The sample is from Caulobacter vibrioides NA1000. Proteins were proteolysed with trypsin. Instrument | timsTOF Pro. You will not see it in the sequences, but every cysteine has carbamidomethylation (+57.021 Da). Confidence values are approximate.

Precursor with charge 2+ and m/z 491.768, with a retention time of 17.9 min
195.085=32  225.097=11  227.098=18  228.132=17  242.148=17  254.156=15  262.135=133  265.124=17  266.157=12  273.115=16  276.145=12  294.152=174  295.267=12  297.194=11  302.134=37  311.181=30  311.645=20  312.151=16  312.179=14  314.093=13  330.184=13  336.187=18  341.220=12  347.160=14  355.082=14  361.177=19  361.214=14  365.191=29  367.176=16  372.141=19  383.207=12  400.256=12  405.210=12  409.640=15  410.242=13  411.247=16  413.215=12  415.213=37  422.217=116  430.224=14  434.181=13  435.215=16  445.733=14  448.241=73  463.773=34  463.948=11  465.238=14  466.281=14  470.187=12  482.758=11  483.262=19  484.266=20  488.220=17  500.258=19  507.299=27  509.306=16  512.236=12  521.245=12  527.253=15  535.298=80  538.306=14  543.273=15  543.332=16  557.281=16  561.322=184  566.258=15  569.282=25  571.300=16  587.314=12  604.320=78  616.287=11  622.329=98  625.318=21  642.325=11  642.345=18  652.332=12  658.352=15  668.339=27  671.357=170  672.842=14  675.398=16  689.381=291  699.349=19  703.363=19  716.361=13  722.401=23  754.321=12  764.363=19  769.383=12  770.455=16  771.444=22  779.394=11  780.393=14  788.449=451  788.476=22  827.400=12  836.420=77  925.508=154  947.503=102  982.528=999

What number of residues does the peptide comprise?
9 residues in total.

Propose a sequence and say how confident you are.
1. GHVQISVDK (prob. 0.99)

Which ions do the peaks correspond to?
- b2, 195.085
- int. VQ, 228.132
- int. QI, 242.148
- y2, 262.135
- a3, 266.157
- b3-H2O, 276.145
- b3, 294.152
- int. SVD, 302.134
- y6-H2O++, 336.187
- int. VQI, 341.220
- y3, 361.214
- int. HVQ, 365.191
- b4, 422.217
- y4-H2O, 430.224
- y4, 448.241
- precursor-H2O++, 482.758
- precursor-NH3++, 483.262
- a5, 507.299
- b5, 535.298
- y5, 561.322
- b6-H2O, 604.320
- b6, 622.329
- y6, 689.381
- y7-H2O, 770.455
- y7, 788.449
- b8, 836.420
- y8, 925.508
- precursor, 982.528

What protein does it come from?
Peptidase, M14 family (CCNA_00313, A0A0H3C5L8), residues 480 to 488.